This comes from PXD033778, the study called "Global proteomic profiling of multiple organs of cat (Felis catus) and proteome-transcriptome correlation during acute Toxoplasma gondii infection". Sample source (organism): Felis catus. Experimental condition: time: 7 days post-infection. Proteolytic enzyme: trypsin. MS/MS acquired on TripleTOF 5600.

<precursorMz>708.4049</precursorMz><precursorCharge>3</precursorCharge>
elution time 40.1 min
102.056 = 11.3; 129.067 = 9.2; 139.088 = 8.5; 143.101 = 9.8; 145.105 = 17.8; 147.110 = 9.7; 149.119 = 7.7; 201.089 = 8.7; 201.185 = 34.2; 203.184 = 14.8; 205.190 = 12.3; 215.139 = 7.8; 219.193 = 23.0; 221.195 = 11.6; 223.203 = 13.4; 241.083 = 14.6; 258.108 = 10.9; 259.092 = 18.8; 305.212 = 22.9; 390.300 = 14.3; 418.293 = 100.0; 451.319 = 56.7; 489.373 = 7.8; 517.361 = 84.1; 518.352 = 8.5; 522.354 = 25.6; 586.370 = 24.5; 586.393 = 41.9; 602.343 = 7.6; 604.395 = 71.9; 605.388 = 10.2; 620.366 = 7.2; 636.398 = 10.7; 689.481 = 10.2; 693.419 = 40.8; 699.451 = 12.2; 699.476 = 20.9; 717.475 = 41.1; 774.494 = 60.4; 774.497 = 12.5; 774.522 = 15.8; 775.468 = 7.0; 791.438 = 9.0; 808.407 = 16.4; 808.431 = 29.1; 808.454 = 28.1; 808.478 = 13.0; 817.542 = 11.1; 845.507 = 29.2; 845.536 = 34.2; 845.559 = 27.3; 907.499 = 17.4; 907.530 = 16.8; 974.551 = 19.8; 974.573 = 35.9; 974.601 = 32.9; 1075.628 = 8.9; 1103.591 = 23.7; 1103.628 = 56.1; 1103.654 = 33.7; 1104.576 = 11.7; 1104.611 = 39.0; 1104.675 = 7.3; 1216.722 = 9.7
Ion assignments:
102.056: imm. E
129.067: internal GA
201.089: internal AE
241.083: internal EE-H2O
258.108: internal GAE
259.092: internal EE
305.212: tag ion
390.300: a1
418.293: b1
451.319: y1
489.373: a2
517.361: b2
522.354: y2
586.393: b3-H2O
604.395: b3
636.398: y3
689.481: a4
693.419: y4
699.476: b4-H2O
717.475: b4
774.497: b5
808.454: y5
817.542: a6
845.536: b6
907.530: y6
974.573: b7
1075.628: a8
1103.628: b8
1216.722: b9
Proposed sequence: [+304.2054]-LVSIGAEEIVDGNAK[+304.2054] (high, 99%)
Mass error: -7.8 ppm
Share of listed intensity explained: 57%
From protein: Actinin alpha 4 (ACTN4, A0ABI8AA22)
Residues: 239-253
Species: Felis catus
Stretches of unproven order: none